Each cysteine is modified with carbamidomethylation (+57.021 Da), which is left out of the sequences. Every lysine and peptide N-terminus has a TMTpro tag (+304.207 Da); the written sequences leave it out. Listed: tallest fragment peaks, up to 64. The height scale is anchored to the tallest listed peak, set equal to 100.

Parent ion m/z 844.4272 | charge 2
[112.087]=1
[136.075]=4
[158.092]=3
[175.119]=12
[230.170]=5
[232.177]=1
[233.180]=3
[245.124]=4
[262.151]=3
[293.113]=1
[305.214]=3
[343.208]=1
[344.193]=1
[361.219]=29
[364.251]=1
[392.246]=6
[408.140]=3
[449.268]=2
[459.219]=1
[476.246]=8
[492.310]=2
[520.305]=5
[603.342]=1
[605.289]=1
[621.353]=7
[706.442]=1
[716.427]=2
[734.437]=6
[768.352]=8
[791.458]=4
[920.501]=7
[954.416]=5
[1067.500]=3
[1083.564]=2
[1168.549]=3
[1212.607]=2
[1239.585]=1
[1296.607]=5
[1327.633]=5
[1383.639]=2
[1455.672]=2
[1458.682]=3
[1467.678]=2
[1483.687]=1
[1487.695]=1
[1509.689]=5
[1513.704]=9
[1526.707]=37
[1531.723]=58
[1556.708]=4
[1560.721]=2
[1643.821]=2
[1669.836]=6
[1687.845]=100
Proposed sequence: SGATIGEYEDVSR
Conf.: almost certain
Chemical formula: C65[13C]7H115N17[15N]2O27; Share of listed intensity explained: 64%; Source protein: Tubulin-folding cofactor B (TBCB, A0A9F2R3J5); Location: 40-52; Measured neutral mass: 1686.840 Da; Residues whose order the peaks leave open: none
Ion assignments: precursor (1687.845); y3 (361.219); y1 (175.119); y4 (476.246); y6 (768.352); b7 (920.501); b4 (621.353); b5 (734.437); b1 (392.246); b10 (1327.633); y8 (954.416); b3 (520.305); y12 (1296.607); Y immonium (136.075); y2-NH3 (245.124); b6 (791.458); y10 (1168.549); y2 (262.151); whole tag (305.214); y9 (1067.500); internal-YED (408.140); y1-NH3 (158.092); b2 (449.268); a3 (492.310); b5-H2O (716.427); b8 (1083.564); b9 (1212.607); y11 (1239.585); a1 (364.251); R-NH3 immonium (112.087); y3-H2O (343.208); y4-NH3 (459.219); b4-H2O (603.342); y5 (605.289); a5 (706.442); y3-NH3 (344.193)

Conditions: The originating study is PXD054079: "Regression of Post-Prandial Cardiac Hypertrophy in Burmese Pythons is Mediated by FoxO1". The biological material was derived from Python bivittatus. Experimental condition: material: heart ventricle tissue; mixed: pooled feeding timepoints (TMT multiplex). Protease for the digest: trypsin. The instrument was Q Exactive HF-X. Fragment m/z values are singly charged equivalents where a charge could be assigned, and as recorded otherwise.